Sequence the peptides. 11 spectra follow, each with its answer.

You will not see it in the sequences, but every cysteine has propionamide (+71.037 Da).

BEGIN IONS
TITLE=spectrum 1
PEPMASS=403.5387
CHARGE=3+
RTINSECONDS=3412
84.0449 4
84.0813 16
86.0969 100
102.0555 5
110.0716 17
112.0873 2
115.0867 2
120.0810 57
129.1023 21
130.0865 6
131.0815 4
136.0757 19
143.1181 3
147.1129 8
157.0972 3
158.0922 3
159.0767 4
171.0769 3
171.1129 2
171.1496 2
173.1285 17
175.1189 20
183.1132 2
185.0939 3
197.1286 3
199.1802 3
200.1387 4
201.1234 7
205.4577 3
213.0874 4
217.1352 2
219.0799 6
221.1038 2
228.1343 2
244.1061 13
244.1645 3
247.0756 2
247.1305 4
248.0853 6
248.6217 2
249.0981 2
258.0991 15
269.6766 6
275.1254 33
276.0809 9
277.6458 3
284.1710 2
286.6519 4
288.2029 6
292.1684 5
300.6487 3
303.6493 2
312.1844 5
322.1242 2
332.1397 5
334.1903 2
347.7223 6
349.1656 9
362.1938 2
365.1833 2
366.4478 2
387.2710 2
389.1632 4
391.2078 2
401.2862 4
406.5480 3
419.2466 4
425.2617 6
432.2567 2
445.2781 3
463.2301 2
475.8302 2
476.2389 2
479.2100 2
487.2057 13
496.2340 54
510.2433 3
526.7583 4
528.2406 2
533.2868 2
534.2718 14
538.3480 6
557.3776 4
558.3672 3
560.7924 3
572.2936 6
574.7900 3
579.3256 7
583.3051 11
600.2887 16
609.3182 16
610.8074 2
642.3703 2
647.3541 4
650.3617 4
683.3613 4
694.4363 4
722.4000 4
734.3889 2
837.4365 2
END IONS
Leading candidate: HHPDLIFCR
Estimated confidence: near certain, 99%
Intensity explained: 53%; Residues whose order the peaks leave open: none
Peak assignments: y1 (175.1189), y2 (349.1656), y3 (496.2340), y3++ (248.6217), y4 (609.3182), y5 (722.4000), y6 (837.4365), b2 (275.1254), b4 (487.2057), b4++ (244.1061), b5 (600.2887), b5++ (300.6487), y1-NH3 (158.0922), y2-NH3 (332.1397), y3-NH3 (479.2100), a2 (247.1305), a5 (572.2936), int(PD-CO) (185.0939), int(PD) (213.0874), int(FC) (322.1242), int(HPDL) (463.2301), Imm-L/I (86.0969), Imm-H (110.0716), Imm-R-NH3 (112.0873), Imm-F (120.0810)

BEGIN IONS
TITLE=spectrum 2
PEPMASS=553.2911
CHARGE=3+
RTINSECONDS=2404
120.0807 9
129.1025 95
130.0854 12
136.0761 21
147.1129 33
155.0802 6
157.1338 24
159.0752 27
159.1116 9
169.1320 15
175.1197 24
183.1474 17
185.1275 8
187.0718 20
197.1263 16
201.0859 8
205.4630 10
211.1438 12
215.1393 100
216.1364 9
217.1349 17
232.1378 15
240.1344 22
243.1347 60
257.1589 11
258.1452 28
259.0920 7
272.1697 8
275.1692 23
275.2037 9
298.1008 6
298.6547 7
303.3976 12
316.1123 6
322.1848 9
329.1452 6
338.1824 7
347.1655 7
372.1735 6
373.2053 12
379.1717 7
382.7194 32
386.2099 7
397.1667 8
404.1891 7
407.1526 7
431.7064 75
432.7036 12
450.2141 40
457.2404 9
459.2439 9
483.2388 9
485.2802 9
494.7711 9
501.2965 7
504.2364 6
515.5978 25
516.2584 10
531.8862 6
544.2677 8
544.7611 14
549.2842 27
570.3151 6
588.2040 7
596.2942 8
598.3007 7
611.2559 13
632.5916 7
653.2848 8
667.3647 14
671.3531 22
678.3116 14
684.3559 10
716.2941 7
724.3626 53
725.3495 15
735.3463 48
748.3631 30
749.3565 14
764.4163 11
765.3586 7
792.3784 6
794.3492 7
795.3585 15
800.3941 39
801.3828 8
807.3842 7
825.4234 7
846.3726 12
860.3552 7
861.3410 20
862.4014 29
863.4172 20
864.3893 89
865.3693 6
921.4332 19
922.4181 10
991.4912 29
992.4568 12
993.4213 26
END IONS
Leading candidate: LPPSGSKPVAASTCSGK
Estimated confidence: very likely, 90%
Intensity explained: 21%; Residues whose order the peaks leave open: P3-K7, S12-C14, S15-G16
Peak assignments: y1 (147.1129), y6 (653.2848), y8 (795.3585), y10 (991.4912), y15++ (724.3626), y16+++ (515.5978), b2 (211.1438), b7 (667.3647), b8 (764.4163), b8++ (382.7194), b14++ (684.3559), y1-H2O (129.1025), y1-NH3 (130.0854), b11-NH3++ (494.7711), a2 (183.1474)

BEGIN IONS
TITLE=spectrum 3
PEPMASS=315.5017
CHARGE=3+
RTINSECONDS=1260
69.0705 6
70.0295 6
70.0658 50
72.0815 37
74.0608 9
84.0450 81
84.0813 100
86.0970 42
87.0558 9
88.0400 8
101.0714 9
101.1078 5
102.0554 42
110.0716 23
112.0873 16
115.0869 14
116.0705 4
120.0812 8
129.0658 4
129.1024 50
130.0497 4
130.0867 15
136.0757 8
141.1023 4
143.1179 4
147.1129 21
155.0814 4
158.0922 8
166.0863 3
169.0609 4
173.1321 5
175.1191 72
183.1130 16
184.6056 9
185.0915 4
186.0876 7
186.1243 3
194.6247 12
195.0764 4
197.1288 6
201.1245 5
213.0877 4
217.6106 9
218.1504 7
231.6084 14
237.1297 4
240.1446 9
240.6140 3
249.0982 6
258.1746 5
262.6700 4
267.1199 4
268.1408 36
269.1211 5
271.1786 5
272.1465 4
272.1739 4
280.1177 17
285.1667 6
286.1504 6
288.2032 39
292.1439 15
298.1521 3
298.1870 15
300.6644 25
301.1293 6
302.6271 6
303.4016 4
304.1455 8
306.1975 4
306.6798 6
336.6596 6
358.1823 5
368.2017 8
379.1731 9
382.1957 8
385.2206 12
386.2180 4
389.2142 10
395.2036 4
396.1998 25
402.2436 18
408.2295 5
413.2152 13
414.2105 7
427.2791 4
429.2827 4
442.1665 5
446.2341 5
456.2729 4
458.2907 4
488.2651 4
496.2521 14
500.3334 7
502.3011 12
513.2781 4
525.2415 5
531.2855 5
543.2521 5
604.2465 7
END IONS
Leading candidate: ERQENLR
Estimated confidence: near certain, 99%
Intensity explained: 37%; Residues whose order the peaks leave open: none
Peak assignments: y1 (175.1191), y2 (288.2032), y3 (402.2436), y4 (531.2855), y6++ (408.2295), b2 (286.1504), b3 (414.2105), b4 (543.2521), y1-NH3 (158.0922), y2-NH3 (271.1786), y3-NH3 (385.2206), y4-H2O (513.2781), b2-H2O (268.1408), b2-NH3 (269.1211), b3-H2O (396.1998), b4-H2O (525.2415), a1 (102.0554), a3 (386.2180), Imm-E-H2O (84.0450), Imm-L/I (86.0970), Imm-N (87.0558), Imm-Q (101.0714), Imm-R-NH3 (112.0873)

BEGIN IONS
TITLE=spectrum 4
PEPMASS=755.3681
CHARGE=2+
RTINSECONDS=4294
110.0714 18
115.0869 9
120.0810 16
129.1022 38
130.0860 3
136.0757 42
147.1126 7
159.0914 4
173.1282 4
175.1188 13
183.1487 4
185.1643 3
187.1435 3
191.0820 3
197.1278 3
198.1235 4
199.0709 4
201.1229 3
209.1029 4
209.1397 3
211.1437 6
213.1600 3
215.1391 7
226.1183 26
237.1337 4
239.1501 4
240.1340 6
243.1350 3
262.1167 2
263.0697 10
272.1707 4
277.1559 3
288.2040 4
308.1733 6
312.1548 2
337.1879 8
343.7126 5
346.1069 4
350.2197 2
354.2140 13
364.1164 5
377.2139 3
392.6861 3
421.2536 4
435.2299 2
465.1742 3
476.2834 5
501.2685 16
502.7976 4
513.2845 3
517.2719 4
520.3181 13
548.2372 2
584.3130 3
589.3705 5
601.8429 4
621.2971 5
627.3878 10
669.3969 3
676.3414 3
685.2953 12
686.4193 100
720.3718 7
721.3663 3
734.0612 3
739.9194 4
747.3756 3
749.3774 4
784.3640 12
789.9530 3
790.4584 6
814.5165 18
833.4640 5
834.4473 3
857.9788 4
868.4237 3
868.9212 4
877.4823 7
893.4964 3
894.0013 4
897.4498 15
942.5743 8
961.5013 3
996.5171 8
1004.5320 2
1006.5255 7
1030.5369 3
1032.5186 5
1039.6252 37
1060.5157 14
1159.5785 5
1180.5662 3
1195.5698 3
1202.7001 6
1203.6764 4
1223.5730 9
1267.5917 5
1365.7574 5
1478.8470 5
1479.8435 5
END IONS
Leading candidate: ELSCESYPIELR
Estimated confidence: very likely, 90%
Intensity explained: 14%; Residues whose order the peaks leave open: E1-L2, P8-E10
Peak assignments: y1 (175.1188), y2 (288.2040), y5 (627.3878), y6 (790.4584), y7 (877.4823), y8 (1006.5255), y9 (1180.5662), y10 (1267.5917), b2 (243.1350), b3-H2O (312.1548), a2 (215.1391), Imm-Y (136.0757)

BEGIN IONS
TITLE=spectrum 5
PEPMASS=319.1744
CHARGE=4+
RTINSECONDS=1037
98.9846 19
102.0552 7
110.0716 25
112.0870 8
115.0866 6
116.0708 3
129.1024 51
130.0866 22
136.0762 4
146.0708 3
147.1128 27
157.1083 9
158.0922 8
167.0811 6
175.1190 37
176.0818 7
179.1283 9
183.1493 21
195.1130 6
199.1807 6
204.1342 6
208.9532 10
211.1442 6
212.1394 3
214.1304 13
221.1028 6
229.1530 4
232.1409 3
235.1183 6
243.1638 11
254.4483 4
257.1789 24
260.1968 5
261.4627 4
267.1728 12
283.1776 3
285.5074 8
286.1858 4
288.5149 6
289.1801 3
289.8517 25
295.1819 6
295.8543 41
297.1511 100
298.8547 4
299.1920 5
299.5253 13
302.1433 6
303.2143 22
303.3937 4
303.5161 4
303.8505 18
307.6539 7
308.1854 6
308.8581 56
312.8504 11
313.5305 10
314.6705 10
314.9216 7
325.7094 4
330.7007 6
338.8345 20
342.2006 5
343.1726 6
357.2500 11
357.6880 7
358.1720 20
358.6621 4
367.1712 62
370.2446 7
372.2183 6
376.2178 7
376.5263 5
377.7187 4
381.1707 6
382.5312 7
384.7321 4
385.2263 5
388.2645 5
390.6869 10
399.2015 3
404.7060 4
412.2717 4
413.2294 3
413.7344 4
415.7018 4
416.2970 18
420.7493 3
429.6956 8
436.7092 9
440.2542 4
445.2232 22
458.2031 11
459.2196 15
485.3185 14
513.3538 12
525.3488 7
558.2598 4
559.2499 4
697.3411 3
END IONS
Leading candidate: ITDHFM(+15.99)RLPK
Estimated confidence: very likely, 90%
Intensity explained: 21%; Residues whose order the peaks leave open: I1-F5, L8-P9
Peak assignments: y1 (147.1128), y3 (357.2500), y3++ (179.1283), y4 (513.3538), y4++ (257.1789), y5++ (330.7007), b5++ (307.6539), b6++ (381.1707), b7++ (459.2196), b9+++ (376.5263), y1-H2O (129.1024), y1-NH3 (130.0866), precursor-H2O++++ (314.6705), precursor-NH3++++ (314.9216), Imm-H (110.0716), Imm-R-NH3 (112.0870)

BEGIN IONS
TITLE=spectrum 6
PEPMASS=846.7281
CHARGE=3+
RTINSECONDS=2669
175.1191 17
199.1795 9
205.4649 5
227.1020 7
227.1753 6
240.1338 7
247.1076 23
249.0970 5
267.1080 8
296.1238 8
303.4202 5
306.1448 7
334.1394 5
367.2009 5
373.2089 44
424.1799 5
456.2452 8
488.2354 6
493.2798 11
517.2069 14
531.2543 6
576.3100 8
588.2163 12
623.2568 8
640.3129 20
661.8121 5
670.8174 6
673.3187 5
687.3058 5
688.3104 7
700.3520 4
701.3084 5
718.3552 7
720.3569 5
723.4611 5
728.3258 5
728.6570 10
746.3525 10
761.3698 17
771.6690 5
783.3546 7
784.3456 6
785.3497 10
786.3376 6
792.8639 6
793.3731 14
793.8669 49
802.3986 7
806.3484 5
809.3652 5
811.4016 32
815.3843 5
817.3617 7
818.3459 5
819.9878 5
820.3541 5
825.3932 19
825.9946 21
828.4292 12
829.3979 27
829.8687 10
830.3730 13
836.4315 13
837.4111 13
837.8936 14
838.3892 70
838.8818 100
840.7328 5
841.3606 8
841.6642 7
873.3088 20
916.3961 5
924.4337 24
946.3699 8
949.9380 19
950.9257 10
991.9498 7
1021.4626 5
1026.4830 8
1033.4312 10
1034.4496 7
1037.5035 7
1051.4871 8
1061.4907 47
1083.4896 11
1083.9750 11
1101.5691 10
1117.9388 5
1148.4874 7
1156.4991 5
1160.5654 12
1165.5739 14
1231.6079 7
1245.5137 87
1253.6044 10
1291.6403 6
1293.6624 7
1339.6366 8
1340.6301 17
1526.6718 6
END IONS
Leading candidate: ILEHM(+15.99)PVSNQKPDTDEAEDPEK
Estimated confidence: near certain, 99%
Intensity explained: 28%; Residues whose order the peaks leave open: P6-V7, S8-N9, P12-D13, T14-D15, A17-E18, P20-K22
Peak assignments: y3 (373.2089), y4 (488.2354), y6 (688.3104), y7 (817.3617), y9 (1033.4312), y11 (1245.5137), y11++ (623.2568), y12++ (687.3058), y17++ (949.9380), y19+++ (728.3258), y20++ (1156.4991), b2 (227.1753), b4 (493.2798), b5 (640.3129), b7 (836.4315), b9 (1037.5035), b10 (1165.5739), b11 (1293.6624), b19++ (1083.4896), b5-CH4SO (576.3100), b10-CH4SO (1101.5691), a2 (199.1795), precursor-CH4SO+++ (825.3932), precursor-H2O+++ (840.7328), y19+++ isotope (728.6570)

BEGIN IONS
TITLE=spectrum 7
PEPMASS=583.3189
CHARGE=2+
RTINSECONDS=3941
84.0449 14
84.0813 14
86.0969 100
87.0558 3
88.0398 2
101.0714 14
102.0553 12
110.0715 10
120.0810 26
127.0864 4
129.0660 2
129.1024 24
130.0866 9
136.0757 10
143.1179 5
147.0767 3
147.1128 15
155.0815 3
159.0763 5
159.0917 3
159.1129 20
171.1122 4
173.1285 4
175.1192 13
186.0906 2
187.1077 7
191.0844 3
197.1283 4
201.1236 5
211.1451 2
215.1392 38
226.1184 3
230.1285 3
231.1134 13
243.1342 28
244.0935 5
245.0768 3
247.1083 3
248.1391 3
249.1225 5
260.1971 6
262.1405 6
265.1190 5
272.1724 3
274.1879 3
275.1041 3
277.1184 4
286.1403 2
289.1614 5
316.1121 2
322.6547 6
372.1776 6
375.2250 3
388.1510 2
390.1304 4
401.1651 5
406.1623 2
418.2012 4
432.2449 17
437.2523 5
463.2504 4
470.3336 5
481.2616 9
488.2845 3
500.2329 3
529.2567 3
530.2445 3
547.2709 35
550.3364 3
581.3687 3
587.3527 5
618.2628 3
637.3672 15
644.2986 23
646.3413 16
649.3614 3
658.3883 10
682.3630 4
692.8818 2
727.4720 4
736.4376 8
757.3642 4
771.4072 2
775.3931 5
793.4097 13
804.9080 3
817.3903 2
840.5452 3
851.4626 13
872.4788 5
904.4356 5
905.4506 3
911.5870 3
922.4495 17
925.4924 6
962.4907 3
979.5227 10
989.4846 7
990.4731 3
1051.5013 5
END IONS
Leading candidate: SVQDVSLYVR
Estimated confidence: near certain, 99%
Intensity explained: 31%; Residues whose order the peaks leave open: S1-V2
Peak assignments: y1 (175.1192), y2 (274.1879), y3 (437.2523), y4 (550.3364), y5 (637.3672), y6 (736.4376), y7 (851.4626), y8 (979.5227), b2 (187.1077), y8-NH3 (962.4907), y8-H2O++ (481.2616), a2 (159.1129), Imm-Q-NH3 (84.0449), Imm-L/I (86.0969), Imm-D (88.0398), Imm-Q (101.0714), Imm-Y (136.0757)

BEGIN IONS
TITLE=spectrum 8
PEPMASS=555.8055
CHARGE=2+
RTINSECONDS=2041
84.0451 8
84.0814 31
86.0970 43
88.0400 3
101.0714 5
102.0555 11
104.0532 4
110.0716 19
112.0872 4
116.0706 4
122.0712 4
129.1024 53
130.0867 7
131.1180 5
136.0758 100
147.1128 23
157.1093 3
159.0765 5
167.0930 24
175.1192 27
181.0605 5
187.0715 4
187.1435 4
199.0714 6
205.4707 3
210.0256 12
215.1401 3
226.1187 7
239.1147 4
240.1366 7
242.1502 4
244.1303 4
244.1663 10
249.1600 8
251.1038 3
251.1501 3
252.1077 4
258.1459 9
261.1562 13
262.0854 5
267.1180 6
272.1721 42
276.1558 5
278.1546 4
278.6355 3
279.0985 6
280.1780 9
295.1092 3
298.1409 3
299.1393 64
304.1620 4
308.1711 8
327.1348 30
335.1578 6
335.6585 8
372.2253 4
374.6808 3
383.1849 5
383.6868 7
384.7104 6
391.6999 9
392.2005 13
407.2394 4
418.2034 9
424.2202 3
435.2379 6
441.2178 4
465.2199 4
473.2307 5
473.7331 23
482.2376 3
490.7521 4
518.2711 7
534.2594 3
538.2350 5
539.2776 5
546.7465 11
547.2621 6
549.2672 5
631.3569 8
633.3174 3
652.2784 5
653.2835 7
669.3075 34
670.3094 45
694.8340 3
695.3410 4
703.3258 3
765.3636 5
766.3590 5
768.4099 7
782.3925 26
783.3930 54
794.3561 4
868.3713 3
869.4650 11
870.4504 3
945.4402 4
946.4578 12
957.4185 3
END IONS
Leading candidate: LQTHLQSQR
Estimated confidence: very likely, 90%
Intensity explained: 15%; Residues whose order the peaks leave open: L1-Q2, Q6-Q8
Peak assignments: y1 (175.1192), y4 (518.2711), y5 (631.3569), y6 (768.4099), y6++ (384.7104), y7 (869.4650), y7++ (435.2379), b2 (242.1502), y1-H2O (157.1093), y8-NH3++ (490.7521), Imm-Q-NH3 (84.0451), Imm-L/I (86.0970), Imm-Q (101.0714), Imm-H (110.0716), Imm-R-NH3 (112.0872)

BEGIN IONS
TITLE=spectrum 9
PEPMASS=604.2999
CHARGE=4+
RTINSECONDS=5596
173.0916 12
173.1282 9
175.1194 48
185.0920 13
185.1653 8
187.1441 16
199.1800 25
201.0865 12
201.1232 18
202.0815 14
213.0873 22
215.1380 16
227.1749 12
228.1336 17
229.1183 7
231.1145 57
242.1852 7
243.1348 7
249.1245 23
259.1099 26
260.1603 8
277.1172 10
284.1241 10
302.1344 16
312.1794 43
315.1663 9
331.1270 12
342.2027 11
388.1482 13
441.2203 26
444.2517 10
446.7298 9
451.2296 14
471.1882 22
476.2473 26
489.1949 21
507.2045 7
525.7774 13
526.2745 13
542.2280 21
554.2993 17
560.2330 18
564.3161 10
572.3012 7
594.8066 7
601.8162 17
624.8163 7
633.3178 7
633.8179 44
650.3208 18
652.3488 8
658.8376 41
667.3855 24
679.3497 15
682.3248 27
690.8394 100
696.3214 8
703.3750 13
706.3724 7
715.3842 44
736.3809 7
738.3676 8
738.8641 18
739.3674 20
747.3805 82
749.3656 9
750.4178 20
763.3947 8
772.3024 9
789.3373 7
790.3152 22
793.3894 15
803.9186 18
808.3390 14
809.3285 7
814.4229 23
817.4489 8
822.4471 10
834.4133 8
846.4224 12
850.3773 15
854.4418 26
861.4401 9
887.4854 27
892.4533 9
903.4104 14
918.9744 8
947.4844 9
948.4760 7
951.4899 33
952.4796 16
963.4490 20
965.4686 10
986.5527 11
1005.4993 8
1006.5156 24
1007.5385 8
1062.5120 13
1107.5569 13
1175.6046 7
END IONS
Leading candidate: EFETAETLLNSEVHM(+15.99)LLEHR
Estimated confidence: near certain, 99%
Intensity explained: 66%; Residues whose order the peaks leave open: E1-F2, E3-T4, S11-E12
Peak assignments: y1 (175.1194), y2 (312.1794), y3 (441.2203), y4 (554.2993), y5 (667.3855), y6 (814.4229), y7 (951.4899), y7++ (476.2473), y8++ (525.7774), y10++ (633.8179), y11++ (690.8394), y12++ (747.3805), y13++ (803.9186), y14++ (854.4418), y15++ (918.9744), b2 (277.1172), b4 (507.2045), b7 (808.3390), y7-CH4SO (887.4854), y8-CH4SO (986.5527), y10-CH4SO++ (601.8162), y10-H2O++ (624.8163), y11-CH4SO++ (658.8376), y11-NH3++ (682.3248), y12-CH4SO++ (715.3842), y12-H2O++ (738.3676), y12-NH3++ (738.8641), y14-CH4SO++ (822.4471), b2-H2O (259.1099), b3-H2O (388.1482), b4-H2O (489.1949), b5-H2O (560.2330), b7-H2O (790.3152), b8-H2O (903.4104), a2 (249.1245), int(TA) (173.0916), int(TL-CO) (187.1441), int(LL-CO) (199.1800), int(AE) (201.0865), int(EV-CO) (201.1232), int(NS) (202.0815), int(TL) (215.1380), int(LL) (227.1749), int(LN) (228.1336), int(EV) (229.1183), int(LE) (243.1348), int(ETA-H2O) (284.1241), int(ETA) (302.1344), int(LNS) (315.1663), int(NSE) (331.1270), y8++ isotope (526.2745), y12-NH3++ isotope (739.3674)

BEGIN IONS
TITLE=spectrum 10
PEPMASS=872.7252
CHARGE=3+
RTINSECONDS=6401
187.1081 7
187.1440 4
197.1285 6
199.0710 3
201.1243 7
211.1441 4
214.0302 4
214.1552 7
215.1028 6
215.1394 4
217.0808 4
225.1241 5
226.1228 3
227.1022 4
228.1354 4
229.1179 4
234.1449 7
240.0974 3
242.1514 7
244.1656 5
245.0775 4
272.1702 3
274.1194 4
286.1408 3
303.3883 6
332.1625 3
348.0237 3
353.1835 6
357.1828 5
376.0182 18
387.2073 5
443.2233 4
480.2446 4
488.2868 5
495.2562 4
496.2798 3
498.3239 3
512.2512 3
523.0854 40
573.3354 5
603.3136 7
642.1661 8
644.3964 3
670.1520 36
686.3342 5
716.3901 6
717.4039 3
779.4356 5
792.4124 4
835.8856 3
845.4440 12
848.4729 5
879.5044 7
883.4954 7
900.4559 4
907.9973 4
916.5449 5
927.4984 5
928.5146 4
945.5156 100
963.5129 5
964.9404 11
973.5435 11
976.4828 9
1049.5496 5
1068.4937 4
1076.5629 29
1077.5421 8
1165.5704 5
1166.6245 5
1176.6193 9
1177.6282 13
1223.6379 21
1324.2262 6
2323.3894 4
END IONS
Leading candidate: DVLDCVVDEMDFSTMELDEALR
Estimated confidence: very likely, 90%
Intensity explained: 11%; Residues whose order the peaks leave open: D1-V2, L3-D4, C5-S13, E19-R22
Peak assignments: y4 (488.2868), y5 (603.3136), y6 (716.3901), y7 (845.4440), y8 (976.4828), y9 (1077.5421), b2 (215.1028), b4 (443.2233), a2 (187.1081)

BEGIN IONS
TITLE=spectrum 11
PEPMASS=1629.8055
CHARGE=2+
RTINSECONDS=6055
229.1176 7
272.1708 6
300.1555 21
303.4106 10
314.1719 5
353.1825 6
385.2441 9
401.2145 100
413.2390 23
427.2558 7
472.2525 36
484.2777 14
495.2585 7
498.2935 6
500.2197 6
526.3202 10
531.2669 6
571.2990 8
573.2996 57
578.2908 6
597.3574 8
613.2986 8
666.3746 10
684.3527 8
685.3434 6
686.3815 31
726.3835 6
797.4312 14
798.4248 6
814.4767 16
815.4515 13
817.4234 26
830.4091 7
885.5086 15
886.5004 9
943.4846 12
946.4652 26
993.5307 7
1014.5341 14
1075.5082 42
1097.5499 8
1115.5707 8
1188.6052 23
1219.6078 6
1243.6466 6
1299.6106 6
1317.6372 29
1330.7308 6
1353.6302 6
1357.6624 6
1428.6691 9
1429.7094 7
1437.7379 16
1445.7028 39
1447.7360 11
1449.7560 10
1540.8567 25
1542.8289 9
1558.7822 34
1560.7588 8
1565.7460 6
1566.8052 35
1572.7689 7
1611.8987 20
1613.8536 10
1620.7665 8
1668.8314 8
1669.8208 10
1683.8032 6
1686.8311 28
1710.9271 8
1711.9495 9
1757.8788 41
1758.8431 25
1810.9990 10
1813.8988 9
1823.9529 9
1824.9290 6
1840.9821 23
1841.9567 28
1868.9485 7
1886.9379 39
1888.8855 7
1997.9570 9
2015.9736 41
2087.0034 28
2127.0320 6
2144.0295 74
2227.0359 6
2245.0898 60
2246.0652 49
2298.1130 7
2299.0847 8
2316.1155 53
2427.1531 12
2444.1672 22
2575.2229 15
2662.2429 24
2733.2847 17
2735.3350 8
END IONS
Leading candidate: VEAIIASMQATGAEEAQLQEIEEMITAPER
Estimated confidence: near certain, 99%
Intensity explained: 69%; Residues whose order the peaks leave open: V1-E2, P28-R30
Peak assignments: y3 (401.2145), y4 (472.2525), y5 (573.2996), y6 (686.3815), y7 (817.4234), y8 (946.4652), y9 (1075.5082), y10 (1188.6052), y11 (1317.6372), y12 (1445.7028), y13 (1558.7822), y14 (1686.8311), y15 (1757.8788), y16 (1886.9379), y17 (2015.9736), y18 (2087.0034), y19 (2144.0295), y20 (2245.0898), y21 (2316.1155), y22 (2444.1672), y23 (2575.2229), y24 (2662.2429), y25 (2733.2847), b2 (229.1176), b3 (300.1555), b4 (413.2390), b5 (526.3202), b6 (597.3574), b9 (943.4846), b10 (1014.5341), b11 (1115.5707), b13 (1243.6466), b16 (1572.7689), b18 (1813.8988), y11-H2O (1299.6106), y12-NH3 (1428.6691), y14-H2O (1668.8314), y14-NH3 (1669.8208), y17-H2O (1997.9570), y19-NH3 (2127.0320), y20-H2O (2227.0359), y21-H2O (2298.1130), y21-NH3 (2299.0847), y22-NH3 (2427.1531), b7-H2O (666.3746), b8-H2O (797.4312), b11-H2O (1097.5499), b17-NH3 (1683.8032), a4 (385.2441), precursor-H2O++ (1620.7665), int(EAI) (314.1719), int(EAII) (427.2558), int(LQEI) (484.2777)

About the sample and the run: Organism(s): Homo sapiens. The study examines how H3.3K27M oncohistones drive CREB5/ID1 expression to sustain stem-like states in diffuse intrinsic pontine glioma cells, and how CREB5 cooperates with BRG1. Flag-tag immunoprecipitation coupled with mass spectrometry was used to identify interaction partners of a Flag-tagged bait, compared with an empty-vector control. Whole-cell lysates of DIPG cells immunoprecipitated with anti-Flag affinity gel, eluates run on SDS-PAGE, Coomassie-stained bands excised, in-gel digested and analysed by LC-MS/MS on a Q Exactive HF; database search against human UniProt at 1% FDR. Sample details: material: anti-Flag immunoprecipitate from whole-cell lysate; extract: Flag affinity pull-down, SDS-PAGE gel bands. Peptides were generated by digestion with trypsin. Instrument and fragmentation method: Q Exactive HF, HCD.